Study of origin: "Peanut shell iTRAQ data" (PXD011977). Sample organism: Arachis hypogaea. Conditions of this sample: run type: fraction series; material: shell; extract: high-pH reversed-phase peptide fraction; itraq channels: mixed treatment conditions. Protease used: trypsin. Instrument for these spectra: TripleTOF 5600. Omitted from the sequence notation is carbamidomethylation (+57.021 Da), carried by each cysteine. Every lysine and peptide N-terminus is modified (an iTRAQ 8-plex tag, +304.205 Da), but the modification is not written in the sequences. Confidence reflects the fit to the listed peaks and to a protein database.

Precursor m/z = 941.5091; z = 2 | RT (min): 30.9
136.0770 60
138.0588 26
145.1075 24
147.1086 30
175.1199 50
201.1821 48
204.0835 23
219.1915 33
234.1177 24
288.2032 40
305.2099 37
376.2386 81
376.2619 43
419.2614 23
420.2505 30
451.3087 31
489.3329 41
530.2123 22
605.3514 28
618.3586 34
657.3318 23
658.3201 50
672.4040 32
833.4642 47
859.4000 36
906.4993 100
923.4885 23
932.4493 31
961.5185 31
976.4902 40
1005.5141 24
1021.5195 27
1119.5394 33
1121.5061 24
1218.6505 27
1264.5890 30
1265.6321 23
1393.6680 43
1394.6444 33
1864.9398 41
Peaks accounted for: 175.12: y1 | 288.20: y2 | 672.40: y6 | 906.50: y8 | 1021.52: y9 | 1393.67: y12 | 489.33: b2 | 976.49: b6 | 136.08: imm. Y
Best candidate: AIENEDYALAAELR
Estimated confidence: probable, 90%
Elemental formula: C75[13C]7H132N21[15N]O28
Theoretical neutral mass: 1880.9787 Da
Error: +13.3 ppm
Matched intensity: 30%
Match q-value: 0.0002
Observed mass: 1881.004 Da
Order not fixed by the main ion series: A1-I2, E3-E5, Y7-A8, L9-E12